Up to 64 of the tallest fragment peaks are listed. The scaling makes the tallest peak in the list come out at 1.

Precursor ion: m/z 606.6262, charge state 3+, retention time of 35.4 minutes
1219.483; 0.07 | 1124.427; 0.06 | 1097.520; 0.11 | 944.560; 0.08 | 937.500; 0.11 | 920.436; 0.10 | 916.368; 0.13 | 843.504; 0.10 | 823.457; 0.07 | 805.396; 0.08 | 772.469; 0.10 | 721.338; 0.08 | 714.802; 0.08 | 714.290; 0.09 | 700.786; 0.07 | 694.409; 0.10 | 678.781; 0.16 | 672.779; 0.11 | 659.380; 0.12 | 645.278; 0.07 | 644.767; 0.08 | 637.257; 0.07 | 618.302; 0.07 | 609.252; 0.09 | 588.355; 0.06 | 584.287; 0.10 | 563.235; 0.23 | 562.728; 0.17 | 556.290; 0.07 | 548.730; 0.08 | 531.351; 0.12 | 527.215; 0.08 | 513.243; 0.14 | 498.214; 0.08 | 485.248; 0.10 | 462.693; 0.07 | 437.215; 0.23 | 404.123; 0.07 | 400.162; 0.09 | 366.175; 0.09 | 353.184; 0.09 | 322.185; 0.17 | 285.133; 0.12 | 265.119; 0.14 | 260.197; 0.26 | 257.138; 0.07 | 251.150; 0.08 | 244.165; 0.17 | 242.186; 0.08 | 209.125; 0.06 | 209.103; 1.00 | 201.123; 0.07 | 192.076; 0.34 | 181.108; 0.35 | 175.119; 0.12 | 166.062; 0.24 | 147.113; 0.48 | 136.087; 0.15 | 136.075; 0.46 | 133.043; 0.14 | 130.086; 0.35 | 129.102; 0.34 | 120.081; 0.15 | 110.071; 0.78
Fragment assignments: y1 at 147.113, y2 at 260.197, y5 at 531.351, y6 at 694.409, y7 at 823.457, y8 at 937.500, y9 at 1097.520, y13²⁺ at 805.396, b2 at 209.103, b3 at 322.185, b4 at 437.215, b5 at 584.287, b6 at 721.338, b8²⁺ at 498.214, b9²⁺ at 562.728, b11²⁺ at 672.779, y1-H2O at 129.102, y1-NH3 at 130.086, y2-H2O at 242.186, b12-H2O²⁺ at 714.290, a2 at 181.108, a5 at 556.290, HL internal at 251.150, FH-CO internal at 257.138, FH internal at 285.133, HLD internal at 366.175, DFH internal at 400.162, C(cam)NE internal at 404.123, HLDF internal at 513.243, imm. H at 110.071, imm. F at 120.081, imm. C(cam) at 133.043, imm. Y at 136.075, b9²⁺+i at 563.235
Putative peptide: AHLDFHC(cam)NEYGTLLK
Confidence: 0.99
Mods: carbamidomethylation on C7; Formula: C81H120N22O24S; Calculated monoisotopic mass: 1816.8567 Da; Error: +0.1 ppm; Intensity explained: 68%; Bonds covered: 12 of 14; Neutral mass: 1816.857 Da

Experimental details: Sample details: run type: standard. Fragmented using HCD. The peptides are synthetic standards.